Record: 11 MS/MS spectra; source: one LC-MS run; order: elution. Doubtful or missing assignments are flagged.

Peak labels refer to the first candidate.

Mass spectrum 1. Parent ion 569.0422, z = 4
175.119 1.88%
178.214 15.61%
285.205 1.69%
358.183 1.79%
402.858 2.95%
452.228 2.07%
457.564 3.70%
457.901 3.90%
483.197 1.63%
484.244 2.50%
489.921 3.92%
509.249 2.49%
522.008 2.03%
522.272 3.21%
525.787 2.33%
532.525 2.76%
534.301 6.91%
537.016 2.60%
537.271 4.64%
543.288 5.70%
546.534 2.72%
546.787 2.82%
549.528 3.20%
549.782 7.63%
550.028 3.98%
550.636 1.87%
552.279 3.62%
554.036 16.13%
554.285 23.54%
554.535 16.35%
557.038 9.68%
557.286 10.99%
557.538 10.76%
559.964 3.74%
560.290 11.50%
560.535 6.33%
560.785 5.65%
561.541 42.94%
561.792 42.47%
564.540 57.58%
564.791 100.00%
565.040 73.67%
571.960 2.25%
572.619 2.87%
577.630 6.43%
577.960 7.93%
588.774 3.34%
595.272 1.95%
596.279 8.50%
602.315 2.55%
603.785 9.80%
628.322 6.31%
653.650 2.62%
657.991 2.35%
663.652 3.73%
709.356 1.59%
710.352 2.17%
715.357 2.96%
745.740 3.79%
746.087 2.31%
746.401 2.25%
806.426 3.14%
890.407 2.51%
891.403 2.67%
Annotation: nothing assigned
Top candidate: no peptide assigned
Precursor neutral mass: 2272.140 Da

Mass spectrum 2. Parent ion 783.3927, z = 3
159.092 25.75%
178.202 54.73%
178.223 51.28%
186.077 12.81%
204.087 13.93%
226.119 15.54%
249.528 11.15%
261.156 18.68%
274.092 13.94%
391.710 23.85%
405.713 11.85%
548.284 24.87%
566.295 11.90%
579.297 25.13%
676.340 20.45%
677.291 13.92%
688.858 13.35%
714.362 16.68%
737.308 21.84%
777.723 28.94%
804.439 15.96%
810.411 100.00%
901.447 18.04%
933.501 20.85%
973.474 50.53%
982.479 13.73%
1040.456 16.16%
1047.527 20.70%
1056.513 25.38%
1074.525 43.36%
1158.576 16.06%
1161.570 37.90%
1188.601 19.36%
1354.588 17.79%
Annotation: y2 +NK at 261.156 | y4 +WT at 548.284 | y5 +Q at 676.340 | y6 +K at 804.439 | y8 +NE at 1047.527 | y9 +N at 1161.570 | b8 at 810.411 | b8++ at 405.713 | b9 +Y at 973.474 | b10 +T at 1074.525 | b10-H2O at 1056.513 | prec-NH3+++ at 777.723 | imm W at 159.092
Top candidate: LRT(-h2o)EGDGVYTLNNEKQWTNK (0.15); LRTEGD(-h2o)GVYTLNNEKQWTNK (0.15); LRTE(-h2o)GDGVYTLNNEKQWTNK (0.05)
Too few site-determining ions to place the modification firmly.
Precursor neutral mass: 2347.156 Da

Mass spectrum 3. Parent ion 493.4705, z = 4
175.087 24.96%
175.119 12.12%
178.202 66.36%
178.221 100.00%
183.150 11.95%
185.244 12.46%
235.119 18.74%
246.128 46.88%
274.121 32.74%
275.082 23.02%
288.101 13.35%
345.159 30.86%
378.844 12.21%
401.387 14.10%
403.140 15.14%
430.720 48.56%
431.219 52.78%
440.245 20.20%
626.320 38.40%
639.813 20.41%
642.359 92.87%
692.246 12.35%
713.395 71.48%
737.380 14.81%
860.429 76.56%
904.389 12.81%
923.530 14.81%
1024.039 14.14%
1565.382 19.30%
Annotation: y1 +R at 175.119 | y4 +WHQ at 626.320 | y6 +PH at 860.429 | y6++ at 430.720 | y10++ at 639.813 | b2 +NC(cam) at 275.082 | b3 +Q at 403.140 | b5 +SW(ox) at 692.246 | y6++ isotope at 431.219
Top candidate: NC(cam)QSW(ox)SSMIPHWHQR isolated at M+1 (0.85); NC(cam)QSWSSM(ox)IPHWHQR isolated at M+1 (0.05)
Too few site-determining ions to place the modification firmly.
Intensity explained: 32%
Precursor neutral mass: 1969.853 Da (M+1 peak)

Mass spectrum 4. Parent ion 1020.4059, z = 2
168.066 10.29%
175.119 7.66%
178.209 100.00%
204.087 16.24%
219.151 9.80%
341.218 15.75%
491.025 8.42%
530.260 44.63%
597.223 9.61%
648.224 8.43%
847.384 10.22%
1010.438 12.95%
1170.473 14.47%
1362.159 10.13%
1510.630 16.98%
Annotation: y1 +R at 175.119 | y4 +PEE at 530.260 | y7 +TTD at 847.384 | y8 +Y at 1010.438 | y9 +C(cam) at 1170.473 | y12 +GPW at 1510.630
Top candidate: DNDGQGPWC(cam)YTTDPEER (0.90)
Precursor mass error: +0.5 ppm
Intensity explained: 36%
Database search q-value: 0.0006
Protein match: Plasminogen (PLG, P12545)
Location: 156-172
Species: Macaca mulatta
Precursor neutral mass: 2038.797 Da

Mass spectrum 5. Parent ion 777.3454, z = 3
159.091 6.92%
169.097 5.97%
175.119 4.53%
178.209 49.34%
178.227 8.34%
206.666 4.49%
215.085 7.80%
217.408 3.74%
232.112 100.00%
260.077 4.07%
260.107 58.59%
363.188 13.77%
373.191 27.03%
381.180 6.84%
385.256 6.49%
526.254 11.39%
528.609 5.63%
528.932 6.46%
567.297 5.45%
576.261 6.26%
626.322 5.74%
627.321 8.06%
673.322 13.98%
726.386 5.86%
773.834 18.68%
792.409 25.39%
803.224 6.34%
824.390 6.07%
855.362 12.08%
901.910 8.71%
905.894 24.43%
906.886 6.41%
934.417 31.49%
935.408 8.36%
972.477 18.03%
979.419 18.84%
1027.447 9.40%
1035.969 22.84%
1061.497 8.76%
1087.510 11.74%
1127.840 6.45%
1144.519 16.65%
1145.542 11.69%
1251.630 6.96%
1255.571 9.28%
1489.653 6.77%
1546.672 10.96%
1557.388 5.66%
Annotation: y3 +SEK at 363.188 | y4 +Y at 526.254 | y5 +F at 673.322 | y8 +GNK at 972.477 | y9 +N(deam) at 1087.510 | y10 +G at 1144.519 | y13 +GC(cam)Q at 1489.653 | y14 +G at 1546.672 | y14++ at 773.834 | y15++ +Y at 855.362 | y16++ +T at 905.894 | y17++ +F at 979.419 | y18++ +L at 1035.969 | b2 +C(cam)V at 260.107 | b3 +L at 373.191 | y11-NH3 at 1255.571 | y18-NH3++ at 1027.447 | a2 at 232.112
Top candidate: C(cam)VLFTYGGC(cam)QGN(deam)GNKFYSEK (0.98)
Precursor mass error: +0.0 ppm
Intensity explained: 59%
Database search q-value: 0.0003
Precursor neutral mass: 2329.014 Da

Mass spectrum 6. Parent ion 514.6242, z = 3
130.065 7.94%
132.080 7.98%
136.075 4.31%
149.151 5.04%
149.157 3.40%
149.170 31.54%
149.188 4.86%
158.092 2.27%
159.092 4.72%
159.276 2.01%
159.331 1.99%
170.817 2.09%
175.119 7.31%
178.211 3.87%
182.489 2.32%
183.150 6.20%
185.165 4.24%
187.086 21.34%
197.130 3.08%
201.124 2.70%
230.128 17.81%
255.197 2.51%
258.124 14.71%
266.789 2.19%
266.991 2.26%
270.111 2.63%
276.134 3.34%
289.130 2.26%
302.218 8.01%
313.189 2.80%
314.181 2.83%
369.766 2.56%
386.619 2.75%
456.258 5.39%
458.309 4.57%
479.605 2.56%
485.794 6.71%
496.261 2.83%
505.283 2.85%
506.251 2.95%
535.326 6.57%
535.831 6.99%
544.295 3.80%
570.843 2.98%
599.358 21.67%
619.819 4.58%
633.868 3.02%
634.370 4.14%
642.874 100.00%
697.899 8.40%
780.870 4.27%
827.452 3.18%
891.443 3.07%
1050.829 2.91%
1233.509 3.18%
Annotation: y1 +R at 175.119 | y4 +AVL at 458.309 | y9++ at 485.794 | y10++ +V at 535.326 | y11++ +A at 570.843 | y12++ +G at 599.358 | y13++ +S at 642.874 | b2 +AW at 258.124 | y1-NH3 at 158.092 | y13-H2O++ at 633.868 | a2 at 230.128 | imm W at 159.092 | y10++ isotope at 535.831 | y13-H2O++ isotope at 634.370
Top candidate: AWSGAVLAGRDAVLR (0.99)
Precursor mass error: +2.2 ppm
Intensity explained: 51%
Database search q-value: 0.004
Precursor neutral mass: 1540.851 Da

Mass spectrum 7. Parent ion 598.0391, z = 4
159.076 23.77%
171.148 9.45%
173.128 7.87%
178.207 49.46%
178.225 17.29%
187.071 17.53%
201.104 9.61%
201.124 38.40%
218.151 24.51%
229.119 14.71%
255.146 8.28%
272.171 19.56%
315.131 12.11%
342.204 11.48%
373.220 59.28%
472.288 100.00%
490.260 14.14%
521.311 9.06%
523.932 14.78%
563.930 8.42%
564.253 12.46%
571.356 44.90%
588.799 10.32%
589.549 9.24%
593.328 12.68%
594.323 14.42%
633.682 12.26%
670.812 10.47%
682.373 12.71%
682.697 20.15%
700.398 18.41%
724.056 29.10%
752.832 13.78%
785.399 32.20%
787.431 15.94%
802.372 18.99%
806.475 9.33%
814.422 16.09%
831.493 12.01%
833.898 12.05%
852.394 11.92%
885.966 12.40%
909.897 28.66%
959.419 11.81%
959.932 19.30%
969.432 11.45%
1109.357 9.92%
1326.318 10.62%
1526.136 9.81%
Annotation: y2 +PR at 272.171 | y3 +T at 373.220 | y4 +V at 472.288 | y5 +V at 571.356 | y6 +E at 700.398 | y7 +S at 787.431 | b2 +DA at 187.071 | b3 +Q at 315.131 | b16++ at 909.897 | y2-NH3 at 255.146 | a2 at 159.076
Top candidate: DAQYAPGYDKVKDISEVVTPR with a calcium ion in place of two protons (+37.947 Da); the site is not settled (0.40)
Precursor neutral mass: 2388.127 Da

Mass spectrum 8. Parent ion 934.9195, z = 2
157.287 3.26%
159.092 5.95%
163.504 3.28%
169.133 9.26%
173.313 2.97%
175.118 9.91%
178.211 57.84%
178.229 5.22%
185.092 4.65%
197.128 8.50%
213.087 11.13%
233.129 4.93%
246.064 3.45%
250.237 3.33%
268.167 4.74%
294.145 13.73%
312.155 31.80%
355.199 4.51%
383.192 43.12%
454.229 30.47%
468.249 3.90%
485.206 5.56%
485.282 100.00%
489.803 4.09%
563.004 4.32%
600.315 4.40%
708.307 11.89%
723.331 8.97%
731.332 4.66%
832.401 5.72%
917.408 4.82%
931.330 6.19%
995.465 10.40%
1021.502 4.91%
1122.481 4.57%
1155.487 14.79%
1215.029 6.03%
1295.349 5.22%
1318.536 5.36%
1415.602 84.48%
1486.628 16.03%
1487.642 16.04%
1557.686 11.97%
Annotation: y1 +R at 175.118 | y4 +PNV at 485.282 | y5 +D at 600.315 | y7 +TM at 832.401 | y8 +Y at 995.465 | y9 +C(cam) at 1155.487 | y10 +Y at 1318.536 | y11 +P at 1415.602 | y11++ at 708.307 | y12 +A at 1486.628 | y13 +A at 1557.686 | b2 +DP at 213.087 | b3 +V at 312.155 | b4 +A at 383.192 | b5 +A at 454.229 | y4-NH3 at 468.249 | b3-H2O at 294.145 | a2 at 185.092 | a4 at 355.199 | internal PV-CO at 169.133 | internal PV at 197.128 | internal PVA at 268.167 | y12 isotope at 1487.642
Top candidate: DPVAAPYC(cam)YTMDPNVR (0.99)
Precursor mass error: +0.6 ppm
Intensity explained: 75%
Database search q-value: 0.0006
Precursor neutral mass: 1867.824 Da

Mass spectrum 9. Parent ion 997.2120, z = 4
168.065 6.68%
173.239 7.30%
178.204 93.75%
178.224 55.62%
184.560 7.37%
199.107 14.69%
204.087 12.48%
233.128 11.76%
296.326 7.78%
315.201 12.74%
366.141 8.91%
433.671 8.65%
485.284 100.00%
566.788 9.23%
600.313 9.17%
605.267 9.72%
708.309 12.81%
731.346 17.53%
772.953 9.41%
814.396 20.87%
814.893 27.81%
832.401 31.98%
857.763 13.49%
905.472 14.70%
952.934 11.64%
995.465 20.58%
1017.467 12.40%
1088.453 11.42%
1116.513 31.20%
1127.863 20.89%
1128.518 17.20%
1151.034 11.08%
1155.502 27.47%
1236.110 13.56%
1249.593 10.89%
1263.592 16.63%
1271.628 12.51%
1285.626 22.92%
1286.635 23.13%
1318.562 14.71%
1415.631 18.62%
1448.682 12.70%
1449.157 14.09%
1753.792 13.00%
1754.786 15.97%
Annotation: y4 at 485.284 | y5 +D at 600.313 | y6 +M at 731.346 | y7 +T at 832.401 | y8 +Y at 995.465 | y9 +C(cam) at 1155.502 | y10 +Y at 1318.562 | y11 +P at 1415.631 | y11++ at 708.309 | y15 at 1753.792 | b2 +TP at 199.107 | b5 +ENY at 605.267 | b19++ at 1116.513 | b23++ at 1285.626 | y7-H2O at 814.396 | y15 isotope at 1754.786
Top candidate: TPENYPNGGLIRNYC(cam)RNPDPVAAPYC(cam)YTMDPNVR isolated at M+1 (0.90)
Intensity explained: 43%
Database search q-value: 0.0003
Precursor neutral mass: 3984.819 Da (M+1 peak)

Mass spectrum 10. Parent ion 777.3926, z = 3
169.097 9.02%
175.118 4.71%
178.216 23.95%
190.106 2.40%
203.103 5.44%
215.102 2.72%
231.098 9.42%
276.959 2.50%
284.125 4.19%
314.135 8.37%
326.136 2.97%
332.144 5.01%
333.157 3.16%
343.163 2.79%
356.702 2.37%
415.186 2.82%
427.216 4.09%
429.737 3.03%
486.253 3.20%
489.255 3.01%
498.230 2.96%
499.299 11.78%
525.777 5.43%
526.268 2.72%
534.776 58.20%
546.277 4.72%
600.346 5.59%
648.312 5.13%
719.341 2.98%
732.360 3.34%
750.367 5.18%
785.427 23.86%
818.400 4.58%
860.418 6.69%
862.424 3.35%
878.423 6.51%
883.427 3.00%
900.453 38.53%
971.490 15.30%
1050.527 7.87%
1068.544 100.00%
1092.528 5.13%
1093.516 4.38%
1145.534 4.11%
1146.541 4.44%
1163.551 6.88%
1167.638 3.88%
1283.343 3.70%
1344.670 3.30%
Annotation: y1 +R at 175.118 | y4 +PVQ at 499.299 | y5 +T at 600.346 | y7 +GQ at 785.427 | y8 +N(deam) at 900.453 | y9 +A at 971.490 | y9++ at 486.253 | y10 +P at 1068.544 | y10++ at 534.776 | b2 +TE at 231.098 | b3 +T at 332.144 | b5 +IT at 546.277 | b7 +GF at 750.367 | b8 +Q at 878.423 | b10 +VD at 1092.528 | b11 +A at 1163.551 | y8-NH3 at 883.427 | b3-H2O at 314.135 | b4-H2O at 427.216 | b7-H2O at 732.360 | b8-H2O at 860.418 | b11-NH3 at 1146.541 | a2 at 203.103 | internal PA at 169.097 | internal VD at 215.102 | internal PAN(deam) at 284.125 | internal GFQ at 333.157 | internal QVD at 343.163
Top candidate: TETITGFQVDAVPAN(deam)GQTPVQR (0.99)
Precursor mass error: +0.4 ppm
Intensity explained: 79%
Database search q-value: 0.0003
Protein match: Fibronectin (FN1, G7N8U7)
Location: 1929-1950
Species: Macaca mulatta
Precursor neutral mass: 2329.156 Da

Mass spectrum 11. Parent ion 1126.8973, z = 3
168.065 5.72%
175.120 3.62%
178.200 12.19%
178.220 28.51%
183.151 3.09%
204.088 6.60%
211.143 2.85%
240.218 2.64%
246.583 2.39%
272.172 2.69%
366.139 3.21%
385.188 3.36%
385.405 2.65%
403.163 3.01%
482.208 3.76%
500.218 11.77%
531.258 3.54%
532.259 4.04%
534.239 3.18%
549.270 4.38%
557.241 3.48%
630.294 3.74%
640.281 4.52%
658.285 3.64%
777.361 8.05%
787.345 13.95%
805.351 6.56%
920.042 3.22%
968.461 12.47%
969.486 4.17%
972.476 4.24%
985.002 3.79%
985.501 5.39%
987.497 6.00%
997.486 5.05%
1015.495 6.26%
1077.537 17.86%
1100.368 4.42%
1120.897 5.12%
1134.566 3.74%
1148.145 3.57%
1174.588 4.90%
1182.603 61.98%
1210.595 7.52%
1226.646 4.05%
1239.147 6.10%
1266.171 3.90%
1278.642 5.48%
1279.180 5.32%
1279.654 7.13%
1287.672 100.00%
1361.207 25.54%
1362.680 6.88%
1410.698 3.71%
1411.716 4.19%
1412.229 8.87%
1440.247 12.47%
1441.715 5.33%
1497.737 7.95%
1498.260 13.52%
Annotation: y1 +R at 175.120 | y4 +C(cam)QA at 534.239 | y8 at 968.461 | y10 +LE at 1210.595 | y17++ at 985.002 | y19++ +GQ at 1077.537 | y21++ +PI at 1182.603 | y22++ +L at 1239.147 | y23++ +P at 1287.672 | y24++ +F at 1361.207 | y25++ +T at 1411.716 | y26++ +G at 1440.247 | b3 +C(pyrocam)LK at 385.188 | b4 +D at 500.218 | b5 +G at 557.241 | b6 +T at 658.285 | b7 +F at 805.351 | b9 +PL at 1015.495 | b13 at 1410.698 | b14 +S at 1497.737 | y5-NH3 at 630.294 | y23-NH3++ at 1279.180 | b4-H2O at 482.208 | b6-H2O at 640.281 | b7-H2O at 787.345 | b9-H2O at 997.486 | a7 at 777.361 | a9 at 987.497 | prec-H2O+++ at 1120.897 | internal PL-CO at 183.151 | internal PL at 211.143 | y17++ isotope at 985.501 | y25++ isotope at 1412.229
Top candidate: C(pyrocam)LKDGTFPLPIGQSVTVTRDLEGTYLC(cam)QAR (0.40)
Precursor neutral mass: 3377.670 Da

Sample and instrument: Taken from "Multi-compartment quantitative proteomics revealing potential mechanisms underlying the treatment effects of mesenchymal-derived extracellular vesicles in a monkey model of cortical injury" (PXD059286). Origin (species): Macaca mulatta. Sample conditions: material: depleted plasma; health: cortical injury of primary motor cortex; time: 14 days after injury (before second infusion). For digestion, trypsin was used. Setup: Orbitrap Fusion Lumos, HCD.